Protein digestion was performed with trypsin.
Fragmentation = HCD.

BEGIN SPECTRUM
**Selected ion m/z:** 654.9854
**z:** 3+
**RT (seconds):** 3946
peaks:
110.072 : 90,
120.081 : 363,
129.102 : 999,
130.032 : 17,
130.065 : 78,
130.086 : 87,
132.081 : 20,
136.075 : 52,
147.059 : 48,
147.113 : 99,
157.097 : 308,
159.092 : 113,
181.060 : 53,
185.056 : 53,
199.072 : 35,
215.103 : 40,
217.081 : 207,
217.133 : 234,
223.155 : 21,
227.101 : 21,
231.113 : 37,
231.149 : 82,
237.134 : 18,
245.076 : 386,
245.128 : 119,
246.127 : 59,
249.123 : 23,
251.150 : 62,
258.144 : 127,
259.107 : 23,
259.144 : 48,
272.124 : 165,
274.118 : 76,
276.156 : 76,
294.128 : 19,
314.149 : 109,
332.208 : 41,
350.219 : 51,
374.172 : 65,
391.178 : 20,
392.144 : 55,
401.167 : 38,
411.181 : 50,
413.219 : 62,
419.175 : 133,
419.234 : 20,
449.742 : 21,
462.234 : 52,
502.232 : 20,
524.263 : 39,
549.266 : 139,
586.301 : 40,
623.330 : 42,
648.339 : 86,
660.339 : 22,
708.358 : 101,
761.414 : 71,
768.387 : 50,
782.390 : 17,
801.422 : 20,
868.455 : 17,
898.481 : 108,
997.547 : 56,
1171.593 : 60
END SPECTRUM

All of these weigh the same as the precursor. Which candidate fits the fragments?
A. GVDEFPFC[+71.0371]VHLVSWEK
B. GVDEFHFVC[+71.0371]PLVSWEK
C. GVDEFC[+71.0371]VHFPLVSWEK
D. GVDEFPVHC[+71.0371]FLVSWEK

A = GVDEFPFC[+71.0371]VHLVSWEK. b and y ions matched in the spectrum: 15 for A, 10 for B, 10 for C and 10 for D.

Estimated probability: 0.90
Peak assignments:
m/z 147.113: y1+
m/z 276.156: y2+
m/z 462.234: y3+
m/z 549.266: y4+
m/z 648.339: y5+
m/z 761.414: y6+
m/z 898.481: y7+
m/z 449.742: y7++
m/z 997.547: y8+
m/z 1171.593: y9+
m/z 586.301: y9++
m/z 708.358: y11++
m/z 157.097: b2+
m/z 272.124: b3+
m/z 401.167: b4+
m/z 130.086: y1-NH3+
m/z 258.144: y2-H2O+
m/z 129.102: a2+
m/z 215.103: int. VD
m/z 217.081: int. DE-CO
m/z 217.133: int. FP-CO
m/z 223.155: int. HL-CO
m/z 237.134: int. VH
m/z 245.076: int. DE
m/z 245.128: int. FP
m/z 251.150: int. HL
m/z 274.118: int. SW
m/z 350.219: int. VHL
m/z 374.172: int. EFP
m/z 392.144: int. DEF
m/z 411.181: int. C[+71.0371]VH
m/z 419.175: int. PFC[+71.0371]
m/z 502.232: int. VSWE
m/z 524.263: int. C[+71.0371]VHL
m/z 768.387: int. PFC[+71.0371]VHL
m/z 110.072: Imm-H
m/z 120.081: Imm-F
m/z 159.092: Imm-W